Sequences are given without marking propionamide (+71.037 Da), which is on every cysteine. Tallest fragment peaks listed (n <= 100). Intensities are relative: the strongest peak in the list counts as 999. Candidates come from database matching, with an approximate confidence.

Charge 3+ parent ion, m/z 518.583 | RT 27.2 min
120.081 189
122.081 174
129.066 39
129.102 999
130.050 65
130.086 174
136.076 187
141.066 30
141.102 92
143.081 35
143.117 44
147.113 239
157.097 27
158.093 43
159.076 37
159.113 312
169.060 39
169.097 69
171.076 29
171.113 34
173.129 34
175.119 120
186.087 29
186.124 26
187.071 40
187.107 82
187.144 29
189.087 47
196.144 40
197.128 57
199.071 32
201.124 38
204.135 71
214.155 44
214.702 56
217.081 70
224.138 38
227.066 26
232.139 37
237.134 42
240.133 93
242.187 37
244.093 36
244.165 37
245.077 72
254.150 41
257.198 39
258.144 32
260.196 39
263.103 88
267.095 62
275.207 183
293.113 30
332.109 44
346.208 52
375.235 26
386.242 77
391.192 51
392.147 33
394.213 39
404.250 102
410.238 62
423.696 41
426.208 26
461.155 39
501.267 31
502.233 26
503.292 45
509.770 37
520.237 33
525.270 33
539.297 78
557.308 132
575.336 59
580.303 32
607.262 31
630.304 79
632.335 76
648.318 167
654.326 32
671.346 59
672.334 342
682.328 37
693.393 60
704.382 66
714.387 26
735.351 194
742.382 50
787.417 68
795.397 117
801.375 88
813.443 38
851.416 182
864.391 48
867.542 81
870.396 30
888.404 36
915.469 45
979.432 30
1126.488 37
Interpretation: EGLKFDESEDEKK - 99%
Modifications: none; Elemental formula: C66H104N16O27; Calculated mass: 1552.7257 Da; Cleavages seen: 8 of 12
Identified fragments:
120.081	F immonium
129.102	y1-18
130.086	y1-17
147.113	y1
159.076	a2
169.060	b2-18
187.071	b2
257.198	y2-18
275.207	y2
332.109	int. DES
386.242	y3-18
392.147	int. FDE
404.250	y3
410.238	b4-18
423.696	y7-18^2
501.267	y4-18
520.237	int. KFDE
557.308	b5-18
630.304	y5-18
648.318	y5
672.334	b6-18
735.351	y6
801.375	b7-18
864.391	y7
888.404	b8-18
1126.488	y9

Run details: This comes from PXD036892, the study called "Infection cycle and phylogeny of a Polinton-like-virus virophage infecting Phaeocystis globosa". The sample: method: Q Exactive HF. Digestion of the proteins employed trypsin. Fragmentation was carried out by HCD.